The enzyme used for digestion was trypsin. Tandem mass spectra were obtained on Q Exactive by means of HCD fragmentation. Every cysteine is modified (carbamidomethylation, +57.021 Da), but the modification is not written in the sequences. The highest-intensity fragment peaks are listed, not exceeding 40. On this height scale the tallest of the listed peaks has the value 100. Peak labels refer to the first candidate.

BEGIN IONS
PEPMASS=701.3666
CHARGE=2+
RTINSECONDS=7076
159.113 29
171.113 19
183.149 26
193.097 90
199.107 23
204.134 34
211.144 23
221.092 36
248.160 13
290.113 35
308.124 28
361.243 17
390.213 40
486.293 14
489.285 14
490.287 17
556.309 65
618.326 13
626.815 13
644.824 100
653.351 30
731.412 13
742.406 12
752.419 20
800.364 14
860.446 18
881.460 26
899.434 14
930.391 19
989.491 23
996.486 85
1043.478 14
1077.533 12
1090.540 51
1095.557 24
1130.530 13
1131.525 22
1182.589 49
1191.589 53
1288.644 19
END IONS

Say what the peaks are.
204.134 → y(2) +GK
390.213 → y(3) +W
489.285 → y(4) +V
618.326 → y(5) +E
731.412 → y(6) +L
860.446 → y(7) +E
989.491 → y(8) +E
1090.540 → y(9) +T
1191.589 → y(10) +T
1288.644 → y(11) +P
644.824 → y(11)²⁺
211.144 → b(2) +IP
183.149 → a(2)

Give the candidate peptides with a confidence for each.
#1 IPTTEELEVWGK | 99%

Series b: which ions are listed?
b2.